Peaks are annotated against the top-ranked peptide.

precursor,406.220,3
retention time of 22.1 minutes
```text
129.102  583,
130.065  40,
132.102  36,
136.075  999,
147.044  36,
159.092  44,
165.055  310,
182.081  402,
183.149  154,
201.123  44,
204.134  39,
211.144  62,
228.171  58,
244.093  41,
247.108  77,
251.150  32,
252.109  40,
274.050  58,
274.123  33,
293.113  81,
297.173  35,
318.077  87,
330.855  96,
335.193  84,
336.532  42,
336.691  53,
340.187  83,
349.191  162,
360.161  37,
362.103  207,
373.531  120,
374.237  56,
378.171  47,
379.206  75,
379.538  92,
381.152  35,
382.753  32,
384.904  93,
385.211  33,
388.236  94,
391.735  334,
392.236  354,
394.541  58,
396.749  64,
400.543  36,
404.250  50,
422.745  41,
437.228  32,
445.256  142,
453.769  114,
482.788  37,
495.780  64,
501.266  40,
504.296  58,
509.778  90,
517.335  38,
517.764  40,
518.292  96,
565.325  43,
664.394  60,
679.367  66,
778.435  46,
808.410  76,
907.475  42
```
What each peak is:
  182.081 y1
  228.171 b2
  396.749 b6(2+)
  453.769 b7(2+)
  518.292 b8(2+)
  293.113 y2-H2O
  211.144 b2-NH3
  388.236 b6-NH3(2+)
  445.256 b7-NH3(2+)
  509.778 b8-NH3(2+)
  400.543 p-NH3(3+)
  381.152 int HNE
  437.228 int WLH
  565.325 int KWLH
  136.075 imm(Y)
  159.092 imm(W)
Putative peptide: KVKWLHNEY (prob. 98%)
Molecular formula: C58H85N15O14 | Calculated monoisotopic mass: 1215.6400 Da | Bond coverage: 4 of 8 | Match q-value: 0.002 | Species: Homo sapiens | Measured neutral mass: 1215.638 Da | Residues the ladder does not order: K1-V2, K3-H6

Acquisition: Sample: Homo sapiens. The sample: strain: LP-1; material: cell line MHC class I immunopeptides; extract: 35% acetonitrile C18 elution. No enzymatic digestion preceded the measurement of these peptides. Mass spectrometer: Q Exactive. Fragmentation method: HCD.